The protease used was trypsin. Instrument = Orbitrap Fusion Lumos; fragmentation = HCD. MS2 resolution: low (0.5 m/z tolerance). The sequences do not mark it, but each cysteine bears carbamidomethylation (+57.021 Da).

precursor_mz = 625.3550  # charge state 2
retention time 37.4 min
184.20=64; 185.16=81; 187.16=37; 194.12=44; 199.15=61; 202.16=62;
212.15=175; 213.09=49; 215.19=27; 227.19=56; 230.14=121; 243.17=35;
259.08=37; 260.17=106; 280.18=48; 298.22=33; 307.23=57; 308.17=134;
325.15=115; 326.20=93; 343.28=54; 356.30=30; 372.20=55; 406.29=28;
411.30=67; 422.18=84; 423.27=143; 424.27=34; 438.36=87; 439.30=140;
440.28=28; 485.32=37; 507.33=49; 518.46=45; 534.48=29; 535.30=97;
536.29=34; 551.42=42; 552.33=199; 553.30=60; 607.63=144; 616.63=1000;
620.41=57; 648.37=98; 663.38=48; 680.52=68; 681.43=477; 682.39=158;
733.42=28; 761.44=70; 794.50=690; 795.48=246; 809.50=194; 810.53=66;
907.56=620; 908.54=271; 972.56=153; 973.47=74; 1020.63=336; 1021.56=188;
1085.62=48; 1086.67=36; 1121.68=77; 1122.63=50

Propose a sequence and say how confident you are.
QTILLEEYIK
Chance of being right: 99%
Lower-ranked matches: -

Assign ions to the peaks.
202.16 a2 | 212.15 b2-H2O | 230.14 b2 | 243.17 y2-NH3 | 260.17 y2 | 325.15 b3-H2O | 343.28 b3 | 406.29 y3-NH3 | 423.27 y3 | 424.27 y3 isotope | 438.36 b4-H2O | 439.30 b4-NH3 | 440.28 b4-NH3 isotope | 535.30 y4-NH3 | 536.29 y4-NH3 isotope | 551.42 b5-H2O | 552.33 y4 | 553.30 y4 isotope | 616.63 p-H2O++ | 663.38 y5-H2O | 680.52 b6-H2O | 681.43 y5 | 682.39 y5 isotope | 794.50 y6 | 795.48 y6 isotope | 809.50 b7-H2O | 907.56 y7 | 908.54 y7 isotope | 972.56 b8-H2O | 1020.63 y8 | 1021.56 y8 isotope | 1085.62 b9-H2O | 1121.68 y9 | 1122.63 y9 isotope

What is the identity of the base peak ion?
Ion: p-H2O++. m/z: 616.63. Corresponds to the whole peptide after loss of water.

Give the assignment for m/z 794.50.
It is y6 at m/z 794.50: the last 6 residues (LEEYIK), charge 1+.